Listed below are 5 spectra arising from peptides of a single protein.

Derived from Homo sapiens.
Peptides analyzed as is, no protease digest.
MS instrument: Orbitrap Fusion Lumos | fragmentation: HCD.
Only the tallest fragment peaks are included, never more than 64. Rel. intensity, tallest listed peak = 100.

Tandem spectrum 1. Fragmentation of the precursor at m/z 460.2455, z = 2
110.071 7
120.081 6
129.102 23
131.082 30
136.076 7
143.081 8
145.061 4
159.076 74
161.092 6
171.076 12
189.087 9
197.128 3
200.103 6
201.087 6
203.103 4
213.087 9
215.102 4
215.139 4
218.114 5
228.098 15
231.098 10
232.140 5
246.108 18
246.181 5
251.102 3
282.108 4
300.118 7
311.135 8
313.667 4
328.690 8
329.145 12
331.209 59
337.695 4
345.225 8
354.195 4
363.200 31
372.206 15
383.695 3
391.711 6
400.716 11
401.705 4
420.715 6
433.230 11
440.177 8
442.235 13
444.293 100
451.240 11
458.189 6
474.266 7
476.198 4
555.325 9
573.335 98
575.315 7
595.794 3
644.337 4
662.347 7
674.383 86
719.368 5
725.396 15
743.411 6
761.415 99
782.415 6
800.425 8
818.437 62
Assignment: TGSTEIGRV, very high
Fragment ions: 331.209: y3, 444.293: y4, 573.335: y5, 674.383: y6, 337.695: y6^2, 761.415: y7, 818.437: y8, 159.076: b2, 246.108: b3, 476.198: b5, 401.705: b8^2, 555.325: y5-H2O, 328.690: y6-H2O^2, 743.411: y7-H2O, 372.206: y7-H2O^2, 800.425: y8-H2O, 400.716: y8-H2O^2, 228.098: b3-H2O, 329.145: b4-H2O, 458.189: b5-H2O, 131.082: a2, 218.114: a3, 451.240: parent-H2O^2, 145.061: GS internal, 161.092: ST-CO internal, 171.076: ST-H2O internal, 189.087: ST internal, 203.103: TE-CO internal, 213.087: TE-H2O internal, 231.098: TE internal

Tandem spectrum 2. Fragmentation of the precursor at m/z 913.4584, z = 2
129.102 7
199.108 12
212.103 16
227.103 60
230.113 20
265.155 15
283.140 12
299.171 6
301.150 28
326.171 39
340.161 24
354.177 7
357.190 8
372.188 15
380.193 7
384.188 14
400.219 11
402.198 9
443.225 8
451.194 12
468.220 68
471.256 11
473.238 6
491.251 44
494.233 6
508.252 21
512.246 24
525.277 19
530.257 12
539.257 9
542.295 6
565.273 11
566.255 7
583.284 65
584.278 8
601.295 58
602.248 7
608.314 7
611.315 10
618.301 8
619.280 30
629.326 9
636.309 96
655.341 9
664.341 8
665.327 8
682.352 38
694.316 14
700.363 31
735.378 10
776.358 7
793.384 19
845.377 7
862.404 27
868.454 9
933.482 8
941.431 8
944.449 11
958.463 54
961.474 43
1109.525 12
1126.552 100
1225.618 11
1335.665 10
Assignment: SAAATQAVPAPNQQPEVF, very high
Fragment ions: 265.155: y2, 491.251: y4, 958.463: y8, 1126.552: y10, 1225.618: y11, 230.113: b3, 301.150: b4, 402.198: b5, 530.257: b6, 601.295: b7, 700.363: b8, 868.454: b10, 1335.665: b14, 473.238: y4-H2O, 941.431: y8-NH3, 1109.525: y10-NH3, 212.103: b3-H2O, 283.140: b4-H2O, 384.188: b5-H2O, 512.246: b6-H2O, 583.284: b7-H2O, 682.352: b8-H2O, 199.108: PE-CO internal, 227.103: PE internal, 299.171: QAV internal, 326.171: PEV internal, 340.161: PNQ internal, 354.177: QQP internal, 372.188: AATQ internal, 380.193: PAPN internal, 400.219: TQAV internal, 468.220: PNQQ internal, 508.252: PAPNQ internal, 565.273: PNQQP internal, 636.309: PAPNQQ internal, 694.316: PNQQPE internal

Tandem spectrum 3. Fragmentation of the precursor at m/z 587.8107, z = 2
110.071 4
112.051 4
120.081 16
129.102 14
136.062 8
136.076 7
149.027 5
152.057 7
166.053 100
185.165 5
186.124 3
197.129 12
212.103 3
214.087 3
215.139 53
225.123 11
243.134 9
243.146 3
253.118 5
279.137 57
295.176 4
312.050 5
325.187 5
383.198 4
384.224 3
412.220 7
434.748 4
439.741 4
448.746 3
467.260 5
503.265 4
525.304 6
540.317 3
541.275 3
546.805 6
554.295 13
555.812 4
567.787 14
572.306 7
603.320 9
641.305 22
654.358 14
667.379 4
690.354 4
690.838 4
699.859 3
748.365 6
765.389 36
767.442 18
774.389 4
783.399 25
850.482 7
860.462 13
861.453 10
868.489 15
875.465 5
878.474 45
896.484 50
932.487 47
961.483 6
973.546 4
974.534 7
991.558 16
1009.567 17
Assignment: ELGGKSPNIIM[Oxidation], very high
Fragment ions: 166.053: y1, 279.137: y2, 603.320: y5, 690.354: y6, 875.465: y8, 932.487: y9, 243.134: b2, 572.306: b6, 783.399: b8, 896.484: b9, 448.746: b9^2, 1009.567: b10, 225.123: b2-H2O, 467.260: b5-H2O, 554.295: b6-H2O, 765.389: b8-H2O, 383.198: b8-H2O^2, 878.474: b9-H2O, 439.741: b9-H2O^2, 991.558: b10-H2O, 215.139: a2, 868.489: a9, 555.812: parent-CH4SO^2, 186.124: GK internal, 212.103: PN internal, 243.146: GGK internal, 325.187: PNI internal, 412.220: SPNI internal

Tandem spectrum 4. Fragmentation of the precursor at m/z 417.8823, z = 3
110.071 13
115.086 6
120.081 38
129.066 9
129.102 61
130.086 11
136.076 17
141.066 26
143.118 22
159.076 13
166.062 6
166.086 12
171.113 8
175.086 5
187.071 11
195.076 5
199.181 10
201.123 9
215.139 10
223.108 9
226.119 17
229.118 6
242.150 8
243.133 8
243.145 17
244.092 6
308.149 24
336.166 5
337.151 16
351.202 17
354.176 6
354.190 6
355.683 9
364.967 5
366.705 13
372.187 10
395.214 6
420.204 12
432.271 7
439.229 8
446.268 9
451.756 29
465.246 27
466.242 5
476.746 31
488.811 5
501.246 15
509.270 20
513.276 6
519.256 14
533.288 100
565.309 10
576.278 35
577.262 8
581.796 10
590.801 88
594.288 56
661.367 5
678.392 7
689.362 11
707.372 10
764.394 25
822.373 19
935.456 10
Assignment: ADLIERDRTY, very high
Fragment ions: 439.229: y3, 355.683: y5^2, 420.204: y6^2, 476.746: y7^2, 533.288: y8^2, 590.801: y9^2, 187.071: b2, 822.373: y6-NH3, 935.456: y7-NH3, 581.796: y9-H2O^2, 159.076: a2, 136.076: Y immonium

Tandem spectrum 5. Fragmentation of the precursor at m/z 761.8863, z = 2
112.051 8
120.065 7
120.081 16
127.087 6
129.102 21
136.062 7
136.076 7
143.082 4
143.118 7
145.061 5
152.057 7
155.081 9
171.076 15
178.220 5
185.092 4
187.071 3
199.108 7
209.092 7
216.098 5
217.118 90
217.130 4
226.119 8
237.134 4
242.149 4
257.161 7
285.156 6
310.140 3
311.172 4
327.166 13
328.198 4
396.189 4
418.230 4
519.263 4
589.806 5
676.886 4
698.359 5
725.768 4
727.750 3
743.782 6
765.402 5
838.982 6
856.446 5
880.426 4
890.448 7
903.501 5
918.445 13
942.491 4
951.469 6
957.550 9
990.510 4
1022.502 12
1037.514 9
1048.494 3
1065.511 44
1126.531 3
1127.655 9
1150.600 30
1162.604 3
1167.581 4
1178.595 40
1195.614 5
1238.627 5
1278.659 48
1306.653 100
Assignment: GGGIAADRGYFIQPT, very high
Fragment ions: 120.065: y1, 217.118: y2, 1167.581: y10, 1238.627: y11, 285.156: b4, 698.359: b8, 918.445: b10, 1065.511: b11, 1178.595: b12, 589.806: b12^2, 1306.653: b13, 199.108: y2-H2O, 327.166: y3-H2O, 1048.494: b11-NH3, 257.161: a4, 890.448: a10, 1037.514: a11, 1150.600: a12, 1278.659: a13, 143.082: AA internal, 187.071: AD internal, 226.119: QP internal, 242.149: IQ internal, 120.081: F immonium, 136.076: Y immonium

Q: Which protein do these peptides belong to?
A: Aldehyde dehydrogenase, mitochondrial (ALDH2, P05091).

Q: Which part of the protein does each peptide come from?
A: SAAATQAVPAPNQQPEVF (18-35), ADLIERDRTY (109-118), TGSTEIGRV (261-269), ELGGKSPNIIM (285-295), GGGIAADRGYFIQPT (387-401).

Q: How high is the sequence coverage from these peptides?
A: Of 517 residues, they cover 63 (12%).